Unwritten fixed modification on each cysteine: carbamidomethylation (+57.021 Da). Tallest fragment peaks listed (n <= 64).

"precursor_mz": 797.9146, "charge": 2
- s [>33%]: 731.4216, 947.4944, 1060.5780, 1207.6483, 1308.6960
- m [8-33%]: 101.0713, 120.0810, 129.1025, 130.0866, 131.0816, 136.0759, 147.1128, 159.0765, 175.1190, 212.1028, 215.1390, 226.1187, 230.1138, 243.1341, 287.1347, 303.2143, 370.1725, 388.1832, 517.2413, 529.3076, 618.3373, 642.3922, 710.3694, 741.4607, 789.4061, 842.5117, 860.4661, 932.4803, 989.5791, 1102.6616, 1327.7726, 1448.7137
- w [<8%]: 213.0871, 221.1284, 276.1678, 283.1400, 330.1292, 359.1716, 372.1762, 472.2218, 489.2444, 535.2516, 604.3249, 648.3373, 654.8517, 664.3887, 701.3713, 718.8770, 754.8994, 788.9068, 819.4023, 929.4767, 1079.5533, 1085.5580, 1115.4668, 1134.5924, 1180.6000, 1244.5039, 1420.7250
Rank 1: SAQTFLSEIRWEK (confidence 99%)
Modifications: none; Matched intensity: 67%; Observed mass: 1593.815 Da
Fragment assignments: imm. Q = 101.0713; imm. F = 120.0810; y1-H2O+ = 129.1025; y1-NH3+ = 130.0866; a2+ = 131.0816; y1+ = 147.1128; b2+ = 159.0765; int. QT-H2O = 212.1028; int. QT = 230.1138; b3+ = 287.1347; b4-H2O+ = 370.1725; b4+ = 388.1832; b5-H2O+ = 517.2413; b5+ = 535.2516; y9++ = 604.3249; y4+ = 618.3373; b6+ = 648.3373; y10++ = 654.8517; y11-NH3++ = 710.3694; y11++ = 718.8770; y5+ = 731.4216; p-H2O++ = 788.9068; p-NH3++ = 789.4061; y6+ = 860.4661; y7-H2O+ = 929.4767; y7+ = 947.4944; y8+ = 1060.5780; y9+ = 1207.6483; y10+ = 1308.6960; a12+ = 1420.7250; b12+ = 1448.7137
Likely co-fragmented peptide: IEEAMDGSETPQLFTVLPEKR [z=3] - y1+ = 175.1190; b2+ = 243.1341; y2+ = 303.2143; b3+ = 372.1762; y4+ = 529.3076; y5+ = 642.3922; y6+ = 741.4607; y7+ = 842.5117; y8+ = 989.5791; y9+ = 1102.6616; y11+ = 1327.7726

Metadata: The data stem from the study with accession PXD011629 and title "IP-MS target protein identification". Conditions of this sample: material: SDS-PAGE gel band of immunoprecipitate; treatment: immunoprecipitation with monoclonal antibody; extract: antibody pull-down, in-gel digest. The proteins were cleaved with trypsin. MS2 fragmentation method: HCD.